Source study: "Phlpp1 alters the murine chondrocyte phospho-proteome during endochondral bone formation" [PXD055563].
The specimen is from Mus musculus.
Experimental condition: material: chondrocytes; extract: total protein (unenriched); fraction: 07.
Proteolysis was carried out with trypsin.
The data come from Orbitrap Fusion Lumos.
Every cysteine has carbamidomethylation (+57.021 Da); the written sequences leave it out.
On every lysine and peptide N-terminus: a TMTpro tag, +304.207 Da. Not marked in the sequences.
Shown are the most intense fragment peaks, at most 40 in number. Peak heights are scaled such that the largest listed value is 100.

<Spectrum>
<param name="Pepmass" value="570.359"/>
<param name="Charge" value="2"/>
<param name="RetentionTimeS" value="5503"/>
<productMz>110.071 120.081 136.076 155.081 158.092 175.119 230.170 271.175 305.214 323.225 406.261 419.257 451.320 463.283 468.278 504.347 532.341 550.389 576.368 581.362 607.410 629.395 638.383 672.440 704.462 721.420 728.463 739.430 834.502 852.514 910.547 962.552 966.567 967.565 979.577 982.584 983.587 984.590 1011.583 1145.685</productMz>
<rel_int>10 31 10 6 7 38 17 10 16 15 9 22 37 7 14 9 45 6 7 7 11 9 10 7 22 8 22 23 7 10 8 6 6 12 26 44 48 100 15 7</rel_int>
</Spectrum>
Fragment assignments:
175.119,y1 +R
672.440,y6
468.278,b1 +Y
581.362,b2 +L
638.383,b3 +G
739.430,b4 +T
852.514,b5 +L
158.092,y1-NH3
271.175,y2-NH3
721.420,b4-H2O
834.502,b5-H2O
136.076,imm. Y
305.214,cleaved tag
Putative IDs: {"YLGTLLR": 0.90, "YIGTIIR": 0.05}
Intensity explained: 23%
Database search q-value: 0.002
Further peaks fit a co-eluting peptide: NLPVFQPGVK [z=3] - y1 451.320, b2 532.341, y2 550.389, y3 607.410, b3 629.395, y4 704.462, b4 728.463